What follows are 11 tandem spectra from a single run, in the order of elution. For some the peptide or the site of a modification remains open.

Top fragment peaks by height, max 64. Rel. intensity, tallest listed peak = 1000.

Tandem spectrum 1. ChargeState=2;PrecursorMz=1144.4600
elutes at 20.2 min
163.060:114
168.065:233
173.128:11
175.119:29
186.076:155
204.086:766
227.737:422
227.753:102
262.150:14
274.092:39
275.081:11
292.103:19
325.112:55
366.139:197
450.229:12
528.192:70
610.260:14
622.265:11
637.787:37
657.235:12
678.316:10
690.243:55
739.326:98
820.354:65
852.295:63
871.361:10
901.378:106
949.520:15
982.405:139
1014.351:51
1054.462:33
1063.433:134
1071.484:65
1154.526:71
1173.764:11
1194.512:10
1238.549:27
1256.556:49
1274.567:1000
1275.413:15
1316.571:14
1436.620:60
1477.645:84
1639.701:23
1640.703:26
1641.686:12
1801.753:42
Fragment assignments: [(175.12, "y1"), (262.15, "y2"), (450.23, "y4"), (610.26, "y5"), (622.27, "b5"), (173.13, "a2"), (168.07, "HexNAc-2H2O"), (186.08, "HexNAc-H2O"), (204.09, "HexNAc"), (366.14, "HexHexNAc"), (528.19, "Hex2HexNAc"), (637.79, "Y1(2+)"), (739.33, "Y2(2+)"), (820.35, "Y3(2+)"), (901.38, "Y4(2+)"), (982.41, "Y5(2+)"), (1071.48, "Y0"), (1274.57, "Y1"), (1477.65, "Y2"), (1639.70, "Y3"), (1801.75, "Y4"), (275.08, "int NC[Carbamidomethyl]"), (1640.70, "Y3 iso1")]
Best candidate: VTFNC[Carbamidomethyl]STSR, glycosylated (about 1216 Da of glycan, composition uncertain) [high, 90%]
Measured neutral mass: 2286.905 Da

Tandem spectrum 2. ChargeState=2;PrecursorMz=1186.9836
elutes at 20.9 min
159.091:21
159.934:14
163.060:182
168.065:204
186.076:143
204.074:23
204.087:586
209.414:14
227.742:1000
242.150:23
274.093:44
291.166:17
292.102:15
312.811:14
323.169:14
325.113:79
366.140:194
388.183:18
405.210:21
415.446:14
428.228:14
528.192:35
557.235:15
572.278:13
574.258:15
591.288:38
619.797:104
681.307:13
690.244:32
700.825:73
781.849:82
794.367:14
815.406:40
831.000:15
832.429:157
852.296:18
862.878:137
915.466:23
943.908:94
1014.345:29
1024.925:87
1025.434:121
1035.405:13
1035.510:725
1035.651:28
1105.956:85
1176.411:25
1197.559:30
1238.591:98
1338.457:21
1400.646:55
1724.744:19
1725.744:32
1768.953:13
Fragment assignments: [(291.17, "y3"), (405.21, "y4"), (591.29, "y5"), (242.15, "b2"), (428.23, "b3"), (388.18, "y4-NH3"), (574.26, "y5-NH3"), (168.07, "HexNAc-2H2O"), (186.08, "HexNAc-H2O"), (204.09, "HexNAc"), (366.14, "HexHexNAc"), (528.19, "Hex2HexNAc"), (619.80, "Y2(2+)"), (700.83, "Y3(2+)"), (781.85, "Y4(2+)"), (832.43, "Y0"), (862.88, "Y5(2+)"), (1035.51, "Y1"), (1238.59, "Y2"), (1400.65, "Y3"), (1724.74, "Y5"), (159.09, "imm. W"), (1725.74, "Y5 iso1")]
Best candidate: LQWNGSK, glycosylated (about 1541 Da of glycan, composition uncertain) [high, 90%]
Measured neutral mass: 2371.953 Da

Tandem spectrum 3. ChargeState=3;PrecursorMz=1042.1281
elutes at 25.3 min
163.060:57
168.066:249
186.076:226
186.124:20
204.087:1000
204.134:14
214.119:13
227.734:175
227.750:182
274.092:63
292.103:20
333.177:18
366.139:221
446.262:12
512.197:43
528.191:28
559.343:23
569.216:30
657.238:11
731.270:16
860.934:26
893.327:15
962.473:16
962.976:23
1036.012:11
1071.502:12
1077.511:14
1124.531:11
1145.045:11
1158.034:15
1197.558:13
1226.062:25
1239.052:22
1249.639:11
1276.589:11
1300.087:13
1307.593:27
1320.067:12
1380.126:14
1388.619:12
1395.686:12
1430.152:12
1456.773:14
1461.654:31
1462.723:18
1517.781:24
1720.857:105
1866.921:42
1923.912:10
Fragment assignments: [(204.13, "y2"), (333.18, "y3"), (446.26, "y4"), (559.34, "y5"), (214.12, "b2"), (186.12, "a2"), (168.07, "HexNAc-2H2O"), (186.08, "HexNAc-H2O"), (204.09, "HexNAc"), (366.14, "HexHexNAc"), (512.20, "HexHexNAcFuc"), (528.19, "Hex2HexNAc"), (860.93, "Y1(2+)"), (962.47, "Y2(2+)"), (1124.53, "Y4(2+)"), (1517.78, "Y0"), (1720.86, "Y1"), (1866.92, "Y1+Fuc"), (962.98, "Y2(2+) iso1")]
Best candidate: NVETNNSTVLIEGK with an N-glycan of about 1607 Da, composition not settled [high, 90%]
Measured neutral mass: 3123.362 Da

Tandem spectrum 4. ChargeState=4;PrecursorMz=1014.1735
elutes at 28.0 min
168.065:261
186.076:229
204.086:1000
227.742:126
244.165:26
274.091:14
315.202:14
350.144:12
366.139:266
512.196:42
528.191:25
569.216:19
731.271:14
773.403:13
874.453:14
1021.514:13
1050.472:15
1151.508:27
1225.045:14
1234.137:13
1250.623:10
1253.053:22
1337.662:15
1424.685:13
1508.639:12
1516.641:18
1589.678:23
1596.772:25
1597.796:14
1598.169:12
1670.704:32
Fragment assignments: [(244.17, "y2"), (315.20, "y3"), (773.40, "y7"), (874.45, "y8"), (1021.51, "y9"), (1250.62, "y11"), (1337.66, "y12"), (1424.69, "y13"), (168.07, "HexNAc-2H2O"), (186.08, "HexNAc-H2O"), (204.09, "HexNAc"), (274.09, "NeuAc-H2O"), (366.14, "HexHexNAc"), (528.19, "Hex2HexNAc"), (1151.51, "Y1(2+)"), (1253.05, "Y2(2+)")]
Best candidate: GTNESDASSTQFTTEIDAPK carrying about 1955 Da of N-glycan of unsettled composition [high, 90%]
Measured neutral mass: 4052.665 Da

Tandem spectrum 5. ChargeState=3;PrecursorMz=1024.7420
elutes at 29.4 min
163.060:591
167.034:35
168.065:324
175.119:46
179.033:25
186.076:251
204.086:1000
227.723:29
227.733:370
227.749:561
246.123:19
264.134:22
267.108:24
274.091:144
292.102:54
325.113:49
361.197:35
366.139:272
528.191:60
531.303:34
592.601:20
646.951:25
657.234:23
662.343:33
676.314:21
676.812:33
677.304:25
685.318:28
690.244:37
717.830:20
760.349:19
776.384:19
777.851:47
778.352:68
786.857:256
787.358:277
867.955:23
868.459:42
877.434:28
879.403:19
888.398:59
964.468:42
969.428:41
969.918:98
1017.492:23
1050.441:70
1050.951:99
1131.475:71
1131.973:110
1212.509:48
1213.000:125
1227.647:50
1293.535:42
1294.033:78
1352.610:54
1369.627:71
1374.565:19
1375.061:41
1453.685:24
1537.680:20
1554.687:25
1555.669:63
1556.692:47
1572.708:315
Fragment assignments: [(175.12, "y1"), (361.20, "y2"), (531.30, "y4"), (662.34, "y5"), (776.38, "y6"), (877.43, "y7"), (964.47, "y8"), (264.13, "a2"), (168.07, "HexNAc-2H2O"), (186.08, "HexNAc-H2O"), (204.09, "HexNAc"), (366.14, "HexHexNAc"), (528.19, "Hex2HexNAc"), (592.60, "Y2(3+)"), (685.32, "Y0(2+)"), (786.86, "Y1(2+)"), (888.40, "Y2(2+)"), (969.43, "Y3(2+)"), (1050.44, "Y4(2+)"), (1131.48, "Y5(2+)"), (1369.63, "Y0"), (1572.71, "Y1"), (787.36, "Y1(2+) iso1"), (1050.95, "Y4(2+) iso1"), (1131.97, "Y5(2+) iso1")]
Best candidate: QYNSTNMGLWR, glycosylated (about 1703 Da of glycan, composition uncertain) [high, 90%]
Measured neutral mass: 3071.204 Da

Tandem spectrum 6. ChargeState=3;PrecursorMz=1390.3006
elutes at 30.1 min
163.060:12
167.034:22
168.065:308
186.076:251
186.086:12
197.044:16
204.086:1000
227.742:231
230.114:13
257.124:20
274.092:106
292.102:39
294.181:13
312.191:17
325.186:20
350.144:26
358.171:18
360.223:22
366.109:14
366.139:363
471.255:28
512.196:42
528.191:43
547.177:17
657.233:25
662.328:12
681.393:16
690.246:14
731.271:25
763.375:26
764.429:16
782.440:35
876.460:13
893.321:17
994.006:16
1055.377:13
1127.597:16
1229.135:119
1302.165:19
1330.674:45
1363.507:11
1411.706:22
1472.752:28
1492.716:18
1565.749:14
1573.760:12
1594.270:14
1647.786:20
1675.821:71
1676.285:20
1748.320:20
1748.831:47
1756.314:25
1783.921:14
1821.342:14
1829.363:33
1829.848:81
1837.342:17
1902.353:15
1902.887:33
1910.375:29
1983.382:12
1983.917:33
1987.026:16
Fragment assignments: [(662.33, "y5"), (763.38, "y6"), (876.46, "y7"), (1472.75, "y13"), (1783.92, "y16"), (471.26, "b4"), (681.39, "b6"), (782.44, "b7"), (325.19, "b3-H2O"), (764.43, "b7-H2O"), (168.07, "HexNAc-2H2O"), (186.08, "HexNAc-H2O"), (204.09, "HexNAc"), (366.14, "HexHexNAc"), (512.20, "HexHexNAcFuc"), (528.19, "Hex2HexNAc"), (1127.60, "Y0(2+)"), (1229.14, "Y1(2+)"), (1302.17, "Y1+Fuc(2+)"), (1330.67, "Y2(2+)"), (1411.71, "Y3(2+)"), (1492.72, "Y4(2+)"), (1573.76, "Y5(2+)"), (230.11, "int TQ"), (257.12, "int QQ"), (294.18, "int PLT-H2O"), (312.19, "int PLT"), (358.17, "int TQQ")]
Best candidate: ITQQPLTPASQVNLTC[Carbamidomethyl]QVQK with an N-glycan of about 1915 Da, composition not settled [high, 90%]
Measured neutral mass: 4167.880 Da

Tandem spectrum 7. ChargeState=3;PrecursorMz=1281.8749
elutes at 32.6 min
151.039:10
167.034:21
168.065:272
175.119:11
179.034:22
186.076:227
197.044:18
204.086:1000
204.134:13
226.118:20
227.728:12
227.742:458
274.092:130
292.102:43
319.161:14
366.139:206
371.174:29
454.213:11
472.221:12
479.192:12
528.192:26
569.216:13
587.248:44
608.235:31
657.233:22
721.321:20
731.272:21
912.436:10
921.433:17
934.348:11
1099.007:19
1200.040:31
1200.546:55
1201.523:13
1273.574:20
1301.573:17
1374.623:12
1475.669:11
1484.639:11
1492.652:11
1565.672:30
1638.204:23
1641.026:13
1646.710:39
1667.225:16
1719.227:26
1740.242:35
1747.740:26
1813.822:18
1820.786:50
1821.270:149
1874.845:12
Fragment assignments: [(204.13, "y2"), (319.16, "y3"), (479.19, "y4"), (608.24, "y5"), (721.32, "y6"), (921.43, "y8"), (371.17, "b3"), (472.22, "b4"), (587.25, "b5"), (1475.67, "b13"), (454.21, "b4-H2O"), (168.07, "HexNAc-2H2O"), (186.08, "HexNAc-H2O"), (204.09, "HexNAc"), (366.14, "HexHexNAc"), (528.19, "Hex2HexNAc"), (1200.04, "Y1(2+)"), (1301.57, "Y2(2+)"), (226.12, "int PQ"), (1200.55, "Y1(2+) iso1")]
Best candidate: C[Carbamidomethyl]PLTDPQVSNYSLIEC[Carbamidomethyl]DGK plus an N-glycan near 1648 Da; its composition is open [high, 90%]
Measured neutral mass: 3842.603 Da

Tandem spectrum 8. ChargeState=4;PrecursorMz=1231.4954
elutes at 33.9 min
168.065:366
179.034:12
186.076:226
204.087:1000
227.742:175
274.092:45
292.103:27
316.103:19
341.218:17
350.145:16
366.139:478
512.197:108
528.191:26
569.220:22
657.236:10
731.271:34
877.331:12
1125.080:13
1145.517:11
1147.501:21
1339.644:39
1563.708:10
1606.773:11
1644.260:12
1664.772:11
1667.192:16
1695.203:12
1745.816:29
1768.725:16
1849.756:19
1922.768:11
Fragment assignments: -
Best candidate: no peptide assigned
Measured neutral mass: 4921.952 Da

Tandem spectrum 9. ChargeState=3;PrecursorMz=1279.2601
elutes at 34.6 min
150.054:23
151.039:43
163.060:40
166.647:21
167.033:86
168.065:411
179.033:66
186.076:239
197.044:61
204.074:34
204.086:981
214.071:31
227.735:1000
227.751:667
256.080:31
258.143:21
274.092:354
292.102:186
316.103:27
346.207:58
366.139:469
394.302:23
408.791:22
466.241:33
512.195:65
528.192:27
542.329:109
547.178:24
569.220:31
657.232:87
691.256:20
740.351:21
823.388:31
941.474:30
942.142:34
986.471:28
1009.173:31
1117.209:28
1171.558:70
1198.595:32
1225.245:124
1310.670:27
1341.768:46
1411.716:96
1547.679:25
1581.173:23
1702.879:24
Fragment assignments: [(346.21, "y3"), (542.33, "y5"), (466.24, "b5"), (823.39, "b8"), (986.47, "b9"), (1198.60, "b11"), (258.14, "y2-NH3"), (168.07, "HexNAc-2H2O"), (186.08, "HexNAc-H2O"), (204.09, "HexNAc"), (366.14, "HexHexNAc"), (528.19, "Hex2HexNAc"), (941.47, "Y1(3+)"), (1009.17, "Y2(3+)"), (1117.21, "Y4(3+)"), (1411.72, "Y1(2+)")]
Best candidate: GSALHEDIYVLHDNGTLEIPVAQK, glycosylated (about 1216 Da of glycan, composition uncertain) [high, 90%]
Measured neutral mass: 3834.758 Da

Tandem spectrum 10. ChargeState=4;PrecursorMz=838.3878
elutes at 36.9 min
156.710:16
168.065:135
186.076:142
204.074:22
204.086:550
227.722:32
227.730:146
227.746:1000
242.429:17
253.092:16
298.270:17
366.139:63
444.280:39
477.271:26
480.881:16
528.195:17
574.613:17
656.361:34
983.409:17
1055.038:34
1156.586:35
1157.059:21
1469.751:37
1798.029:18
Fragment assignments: -
Best candidate: no reliable match
Measured neutral mass: 3349.522 Da

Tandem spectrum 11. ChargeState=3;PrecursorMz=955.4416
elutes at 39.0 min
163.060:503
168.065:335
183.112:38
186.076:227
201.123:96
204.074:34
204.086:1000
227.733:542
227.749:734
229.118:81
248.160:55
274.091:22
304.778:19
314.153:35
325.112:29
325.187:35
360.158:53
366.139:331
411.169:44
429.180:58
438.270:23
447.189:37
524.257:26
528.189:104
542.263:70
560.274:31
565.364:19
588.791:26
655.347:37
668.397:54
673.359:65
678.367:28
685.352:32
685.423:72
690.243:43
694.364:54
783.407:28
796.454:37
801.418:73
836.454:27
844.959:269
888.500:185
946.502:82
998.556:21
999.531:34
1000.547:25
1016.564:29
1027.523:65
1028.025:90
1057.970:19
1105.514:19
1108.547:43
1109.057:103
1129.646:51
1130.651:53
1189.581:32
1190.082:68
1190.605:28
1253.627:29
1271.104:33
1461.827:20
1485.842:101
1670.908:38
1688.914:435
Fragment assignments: [(248.16, "y2"), (685.42, "y6"), (229.12, "b2"), (360.16, "b3"), (447.19, "b4"), (560.27, "b5"), (673.36, "b6"), (801.42, "b7"), (668.40, "y6-NH3"), (796.45, "y7-NH3"), (429.18, "b4-H2O"), (542.26, "b5-H2O"), (655.35, "b6-H2O"), (783.41, "b7-H2O"), (201.12, "a2"), (168.07, "HexNAc-2H2O"), (186.08, "HexNAc-H2O"), (204.09, "HexNAc"), (366.14, "HexHexNAc"), (528.19, "Hex2HexNAc"), (685.35, "Y3(3+)"), (844.96, "Y1(2+)"), (946.50, "Y2(2+)"), (1027.52, "Y3(2+)"), (1108.55, "Y4(2+)"), (1189.58, "Y5(2+)"), (1485.84, "Y0"), (1688.91, "Y1"), (325.19, "int PLN"), (438.27, "int PLNI"), (1028.03, "Y3(2+) iso1"), (1109.06, "Y4(2+) iso1"), (1190.08, "Y5(2+) iso1")]
Best candidate: EVMSLLQPLN[Glycan:HexNAc2Hex6]ITK [high, 90%]
Modifications: an N-glycan of composition HexNAc2Hex6 on N10; Measured neutral mass: 2863.303 Da

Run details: The peptides come from proteins digested with trypsin. For these spectra the fragmentation method was HCD.